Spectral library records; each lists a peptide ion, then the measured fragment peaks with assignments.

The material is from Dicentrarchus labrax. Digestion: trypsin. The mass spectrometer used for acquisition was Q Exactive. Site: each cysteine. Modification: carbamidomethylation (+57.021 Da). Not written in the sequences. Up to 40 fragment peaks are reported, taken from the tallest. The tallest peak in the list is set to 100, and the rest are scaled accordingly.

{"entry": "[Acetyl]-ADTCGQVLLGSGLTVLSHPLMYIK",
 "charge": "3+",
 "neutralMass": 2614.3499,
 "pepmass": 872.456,
 "mz_values": [186.09, 189.09, 200.14, 226.12, 229.08, 255.15, 260.20, 272.18, 285.16, 302.14, 312.12, 329.15, 330.13, 346.12, 347.16, 355.16, 381.14, 423.26, 426.20, 456.17, 472.15, 490.16, 539.28, 764.44, 774.31, 808.45, 827.47, 864.99, 901.50, 921.54, 940.55, 988.53, 1053.61, 1077.61, 1101.62, 1200.69, 1291.75, 1301.73, 1471.83, 1615.89],
 "intensity_values": [24, 31, 20, 21, 33, 45, 22, 76, 24, 20, 64, 41, 55, 71, 22, 25, 21, 24, 22, 32, 37, 25, 21, 100, 53, 32, 91, 21, 29, 27, 22, 69, 25, 34, 74, 42, 23, 67, 28, 56],
 "ion": ["internal GQ", "", "", "", "b_2", "", "y_2", "", "internal GQV", "a_3", "b_3-H2O", "", "b_3", "internal CGQ", "", "", "", "y_3", "", "", "b_4-H2O", "b_4", "", "y_6", "b_7", "y_15^2", "", "y_16^2", "y_7", "y_17^2", "", "y_8", "", "", "y_9", "y_10", "", "y_11", "y_13", "y_15"]}
Match probability: 99%